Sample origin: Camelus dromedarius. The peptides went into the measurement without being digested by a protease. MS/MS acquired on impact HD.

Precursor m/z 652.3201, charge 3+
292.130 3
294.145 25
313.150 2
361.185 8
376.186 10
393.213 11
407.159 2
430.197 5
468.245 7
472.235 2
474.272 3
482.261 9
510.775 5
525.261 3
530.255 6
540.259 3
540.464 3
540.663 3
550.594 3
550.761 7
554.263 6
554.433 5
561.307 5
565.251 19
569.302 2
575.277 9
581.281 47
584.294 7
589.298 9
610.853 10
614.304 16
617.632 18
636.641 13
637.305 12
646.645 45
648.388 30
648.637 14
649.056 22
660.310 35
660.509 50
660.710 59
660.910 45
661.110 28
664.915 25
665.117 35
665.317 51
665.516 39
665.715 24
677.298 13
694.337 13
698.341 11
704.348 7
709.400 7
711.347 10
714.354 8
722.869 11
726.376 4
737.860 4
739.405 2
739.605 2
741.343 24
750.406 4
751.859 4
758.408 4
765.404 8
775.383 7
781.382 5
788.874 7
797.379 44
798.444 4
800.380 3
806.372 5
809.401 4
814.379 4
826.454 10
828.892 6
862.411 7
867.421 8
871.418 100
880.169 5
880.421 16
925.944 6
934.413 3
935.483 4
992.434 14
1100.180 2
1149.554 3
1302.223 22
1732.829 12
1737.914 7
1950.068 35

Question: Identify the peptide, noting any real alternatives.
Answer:
1. NVFLKSHHGEEERPEF, 99%

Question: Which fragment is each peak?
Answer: b3 = 361.19, b4 = 474.27, b8(2+) = 482.26, b9(2+) = 510.78, y9(2+) = 565.25, y14(3+) = 581.28, y15(3+) = 614.30, prec-NH3(3+) = 646.65, y5-NH3 = 660.31, y11(2+) = 677.30, b12(2+) = 704.35, y12(2+) = 741.34, y13-H2O(2+) = 788.87, y6 = 806.37, b7 = 826.45, y14-H2O(2+) = 862.41, y14(2+) = 871.42, y8 = 992.43